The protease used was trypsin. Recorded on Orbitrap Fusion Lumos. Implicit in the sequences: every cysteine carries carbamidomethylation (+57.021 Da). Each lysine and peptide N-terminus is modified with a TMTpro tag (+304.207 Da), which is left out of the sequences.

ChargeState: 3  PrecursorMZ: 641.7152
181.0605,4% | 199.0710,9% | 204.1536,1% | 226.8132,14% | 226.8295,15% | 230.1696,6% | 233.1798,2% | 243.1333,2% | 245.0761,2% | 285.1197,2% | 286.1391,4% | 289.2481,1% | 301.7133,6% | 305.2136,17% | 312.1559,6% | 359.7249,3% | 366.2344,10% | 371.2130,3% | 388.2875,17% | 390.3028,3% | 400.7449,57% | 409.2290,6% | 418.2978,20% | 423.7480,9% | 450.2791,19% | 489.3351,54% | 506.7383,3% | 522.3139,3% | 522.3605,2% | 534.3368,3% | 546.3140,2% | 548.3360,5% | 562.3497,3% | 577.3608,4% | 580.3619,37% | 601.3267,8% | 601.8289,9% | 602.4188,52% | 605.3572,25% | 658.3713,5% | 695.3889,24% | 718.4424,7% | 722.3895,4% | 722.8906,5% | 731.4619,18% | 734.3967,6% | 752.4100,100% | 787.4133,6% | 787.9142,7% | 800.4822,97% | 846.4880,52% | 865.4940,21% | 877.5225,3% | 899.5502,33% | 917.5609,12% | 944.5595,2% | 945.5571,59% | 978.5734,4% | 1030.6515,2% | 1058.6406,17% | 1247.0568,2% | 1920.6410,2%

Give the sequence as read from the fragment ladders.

The 3+ precursor at m/z 641.7152 corresponds to a neutral mass of 1922.124 Da.

y ladder from the C-terminus, baseline water + proton = 19.018:
y2 580.3619: +561.3441 = a gap that could be E + K(+304.21)
y3 695.3889: +115.0270 = D
y4 752.4100: +57.0211 = G
y5 865.4940: +113.0840 = L/I
y6 978.5734: +113.0794 = L/I
Going from the last y ion to the whole peptide (MH+): 944.56 = unidentified residues

b series, N-terminal end first, starting from the mass of a proton (1.007):
b1 418.2978: +417.2905 = L/I with the terminal +304.21
b2 489.3351: +71.0373 = A
b3 602.4188: +113.0837 = L/I
b4 731.4619: +129.0431 = E
b5 846.4880: +115.0261 = maybe D
b6 945.5571: +99.0691 = V
b7 1058.6406: +113.0835 = L/I

From these steps alone: LALE{115.0261}VLLGD{561.3441}. L = Leu or Ile.

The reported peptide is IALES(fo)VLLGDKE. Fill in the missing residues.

115.0261 Da is S(fo), whose residues add up to 115.027.
561.3441 Da is K(tmtpro)E, whose residues add up to 561.345.
Calculated mass 1922.122 Da; observed 1922.124 Da.

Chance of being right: 90%
Peak assignments: 752.41 (y(4)), 945.56 (b(6)), 489.34 (b(2)), 846.49 (b(5)), 602.42 (b(3)), 580.36 (y(2)), 605.36 (internal GDK), 695.39 (y(3)), 865.49 (y(5)), 418.30 (b(1)), 731.46 (b(4)), 1058.64 (b(7)), 305.21 (intact tag), 917.56 (a(6)), 718.44 (internal LGDK), 734.40 (y(4)-H2O), 548.34 (internal DK), 286.14 (internal LGD), 978.57 (y(6)), 390.30 (a(1)), 562.35 (y(2)-H2O), 1030.65 (a(7)), 243.13 (internal LE), 245.08 (internal ES(fo))